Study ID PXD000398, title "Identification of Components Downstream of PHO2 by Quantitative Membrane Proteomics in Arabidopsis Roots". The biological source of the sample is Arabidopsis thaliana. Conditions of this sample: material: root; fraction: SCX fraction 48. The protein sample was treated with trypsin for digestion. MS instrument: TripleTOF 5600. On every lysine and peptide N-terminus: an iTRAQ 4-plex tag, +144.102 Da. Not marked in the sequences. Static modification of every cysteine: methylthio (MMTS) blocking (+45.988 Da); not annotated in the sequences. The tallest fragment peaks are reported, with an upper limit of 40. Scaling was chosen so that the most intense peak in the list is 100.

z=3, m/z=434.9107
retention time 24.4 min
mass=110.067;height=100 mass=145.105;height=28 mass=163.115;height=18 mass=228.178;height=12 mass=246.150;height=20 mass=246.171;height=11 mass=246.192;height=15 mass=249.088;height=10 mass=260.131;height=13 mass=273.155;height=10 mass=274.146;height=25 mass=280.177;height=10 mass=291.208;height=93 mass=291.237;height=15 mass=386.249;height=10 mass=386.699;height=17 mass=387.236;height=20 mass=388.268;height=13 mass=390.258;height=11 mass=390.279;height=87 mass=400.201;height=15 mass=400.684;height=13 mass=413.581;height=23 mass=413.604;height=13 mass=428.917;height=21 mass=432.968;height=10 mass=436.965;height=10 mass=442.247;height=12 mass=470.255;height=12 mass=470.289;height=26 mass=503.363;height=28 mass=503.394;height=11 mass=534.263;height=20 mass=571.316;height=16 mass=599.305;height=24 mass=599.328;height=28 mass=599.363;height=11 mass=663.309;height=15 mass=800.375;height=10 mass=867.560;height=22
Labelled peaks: 291.208: y1 +K, 390.279: y2 +V, 503.363: y3 +L, 274.146: b1 +E, 387.236: b2 +L, 534.263: b3 +M(ox), 663.309: b4 +E, 800.375: b5 +H, 400.684: b5^2+, 246.150: a1, 413.581: p-CH4SO^3+, 428.917: p-H2O^3+, 110.067: imm(H)
Proposed peptides: {"ELM(ox)EHLVK": "very strong, 98%"}
Formula: C52[13C]6H99N13[15N]2O16S
Calculated monoisotopic mass: 1301.7257 Da
Precursor mass error: -11.8 ppm
Matched intensity: 54%
Bond coverage: 7 of 7
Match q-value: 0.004
Residues the ladder does not order: none